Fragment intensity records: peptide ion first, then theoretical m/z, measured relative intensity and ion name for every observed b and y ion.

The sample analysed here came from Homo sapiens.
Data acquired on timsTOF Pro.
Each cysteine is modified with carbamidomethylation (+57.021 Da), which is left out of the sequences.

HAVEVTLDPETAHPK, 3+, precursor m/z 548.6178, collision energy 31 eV
894.432   24 (y8)
865.441   30 (b8)
779.405   100 (y7)
750.414   56 (b7)
682.352   63 (y6)
637.330   47 (b6)
536.283   16 (b5)
437.214   46 (b4)
390.206   67 (y7^2)
381.224   45 (y3)
308.172   16 (b3)

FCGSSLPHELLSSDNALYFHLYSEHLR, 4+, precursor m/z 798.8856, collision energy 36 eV
1364.675   11 (y10)
1271.130   20 (y21^2)
1201.611   23 (y9)
1154.074   37 (y19^2)
1089.553   10 (y18^2)
1054.543   31 (y8)
1033.010   67 (y17^2)
996.462   25 (b18^2)
976.469   75 (y16^2)
932.952   68 (y15^2)
917.484   69 (y7)
804.400   60 (y6)
765.848   53 (b14^2)
739.383   69 (y11^2)
708.335   49 (b13^2)
664.819   63 (b12^2)
601.309   62 (y9^2)
564.761   63 (b10^2)
554.305   29 (y4)
527.775   60 (y8^2)
508.219   58 (b9^2)
425.262   50 (y3)
308.106   100 (b2)

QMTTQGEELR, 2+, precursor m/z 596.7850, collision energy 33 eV
1064.504   50 (y9)
933.464   67 (y8)
832.416   95 (y7)
731.368   95 (y6)
603.310   62 (y5)
546.288   24 (y4)
462.202   100 (b4)
417.246   80 (y3)
361.154   99 (b3)

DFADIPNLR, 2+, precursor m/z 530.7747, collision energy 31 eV
945.515   3 (y8)
798.447   79 (y7)
773.346   3 (b7)
727.410   75 (y6)
612.383   100 (y5)
562.251   4 (b5)
499.299   80 (y4)
449.167   26 (b4)
402.246   3 (y3)
334.140   4 (b3)
288.203   3 (y2)
263.103   19 (b2)